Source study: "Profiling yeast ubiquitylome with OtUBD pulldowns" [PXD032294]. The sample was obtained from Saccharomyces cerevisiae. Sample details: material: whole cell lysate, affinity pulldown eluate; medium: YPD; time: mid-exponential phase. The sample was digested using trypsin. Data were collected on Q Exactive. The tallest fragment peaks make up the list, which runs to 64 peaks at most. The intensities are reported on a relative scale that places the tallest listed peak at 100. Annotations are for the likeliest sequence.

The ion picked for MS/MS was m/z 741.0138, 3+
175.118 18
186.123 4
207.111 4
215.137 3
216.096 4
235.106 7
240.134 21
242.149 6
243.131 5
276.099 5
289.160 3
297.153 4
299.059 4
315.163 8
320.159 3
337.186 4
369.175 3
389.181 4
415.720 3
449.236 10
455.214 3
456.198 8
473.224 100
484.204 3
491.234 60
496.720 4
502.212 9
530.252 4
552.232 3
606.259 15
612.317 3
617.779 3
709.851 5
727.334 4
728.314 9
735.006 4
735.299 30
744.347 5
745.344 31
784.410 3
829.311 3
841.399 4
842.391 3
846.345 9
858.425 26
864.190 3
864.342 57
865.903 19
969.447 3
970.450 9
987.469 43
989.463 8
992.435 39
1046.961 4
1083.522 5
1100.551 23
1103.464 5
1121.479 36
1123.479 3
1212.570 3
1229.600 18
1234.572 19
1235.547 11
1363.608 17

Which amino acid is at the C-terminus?
R = arginine.

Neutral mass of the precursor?
The m/z less the proton mass (1.00728), all multiplied by 3, is 2220.020 Da.

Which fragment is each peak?
175.118 [y1] | 289.160 [y2] | 491.234 [y3] | 606.259 [y4] | 735.299 [y5] | 864.342 [y6] | 992.435 [y7] | 496.720 [y7++] | 1121.479 [y8] | 1234.572 [y9] | 617.779 [y9++] | 1363.608 [y10] | 1046.961 [y17++] | 186.123 [b2] | 315.163 [b3] | 530.252 [b5] | 745.344 [b7] | 858.425 [b8] | 987.469 [b9] | 1100.551 [b10] | 1229.600 [b11] | 865.903 [b15++] | 473.224 [y3-H2O] | 1103.464 [y8-H2O] | 552.232 [y8-H2O++] | 297.153 [b3-H2O] | 727.334 [b7-H2O] | 728.314 [b7-NH3] | 841.399 [b8-NH3] | 969.447 [b9-H2O] | 970.450 [b9-NH3] | 1083.522 [b10-NH3] | 1212.570 [b11-NH3] | 735.006 [precursor-H2O+++] | 215.137 [internal-IE-CO] | 216.096 [internal-SQ] | 243.131 [internal-IE] | 502.212 [internal-KEED]

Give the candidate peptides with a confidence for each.
#1 KGESQTNIEIEKEEDW(ox)NR (highly likely, 90%)

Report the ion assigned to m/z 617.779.
The signal at m/z 617.779 is annotated y9++: the last 9 residues (IEKEEDWNR), charge 2+.

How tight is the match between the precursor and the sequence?
A theoretical m/z of 741.0171 puts the error at -4.5 ppm.

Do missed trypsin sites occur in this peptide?
2 in total, after K1 and K12.